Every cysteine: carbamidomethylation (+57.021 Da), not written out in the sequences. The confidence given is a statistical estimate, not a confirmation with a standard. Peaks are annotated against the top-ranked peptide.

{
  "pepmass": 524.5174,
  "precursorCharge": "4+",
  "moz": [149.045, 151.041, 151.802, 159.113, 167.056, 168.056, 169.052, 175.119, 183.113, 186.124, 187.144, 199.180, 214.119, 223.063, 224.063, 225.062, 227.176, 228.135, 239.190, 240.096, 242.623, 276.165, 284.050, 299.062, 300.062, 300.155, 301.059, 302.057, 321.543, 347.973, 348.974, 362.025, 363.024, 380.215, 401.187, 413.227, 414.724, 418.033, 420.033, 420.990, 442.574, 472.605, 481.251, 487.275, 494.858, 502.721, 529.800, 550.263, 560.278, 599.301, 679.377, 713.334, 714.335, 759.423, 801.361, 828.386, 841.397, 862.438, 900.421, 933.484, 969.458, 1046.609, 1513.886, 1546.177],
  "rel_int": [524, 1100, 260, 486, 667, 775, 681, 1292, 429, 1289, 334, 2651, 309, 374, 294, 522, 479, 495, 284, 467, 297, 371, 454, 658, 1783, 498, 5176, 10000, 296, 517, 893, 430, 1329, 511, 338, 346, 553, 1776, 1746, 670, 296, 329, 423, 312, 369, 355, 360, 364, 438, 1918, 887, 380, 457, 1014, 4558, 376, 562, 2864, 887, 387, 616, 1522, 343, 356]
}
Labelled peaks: 175.119 (y1) | 276.165 (y2) | 413.227 (y3) | 599.301 (y4) | 300.155 (y4++) | 714.335 (y5) | 801.361 (y6) | 401.187 (y6++) | 900.421 (y7) | 828.386 (y13++) | 227.176 (b2) | 759.423 (b7-NH3) | 380.215 (b7-NH3++) | 199.180 (a2)
Matches:
#1 LLNVAHQYQQVSDWHTR | very strong
PTMs: none
Formula: C93H139N29O27
Precursor mass error: +0.5 ppm
Backbone bonds with an ion: 9 of 16
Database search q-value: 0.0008
Protein match: Glutamyl-tRNA(Gln) amidotransferase subunit A (gatA, Q9HVT8)
Location: 463-479
Measured neutral mass: 2094.040 Da
Residues the ladder does not order: N3-V4, A5-Q10

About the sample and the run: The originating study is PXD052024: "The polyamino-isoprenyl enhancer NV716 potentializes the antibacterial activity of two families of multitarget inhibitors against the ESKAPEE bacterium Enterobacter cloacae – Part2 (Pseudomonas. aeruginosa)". The origin of the sample is Pseudomonas aeruginosa BWHPSA046. Proteolysis was carried out with trypsin. MS/MS acquired on Q Exactive Plus. The peak lists were processed by MaxQuant, which moves fragments of known charge to their 1+ m/z.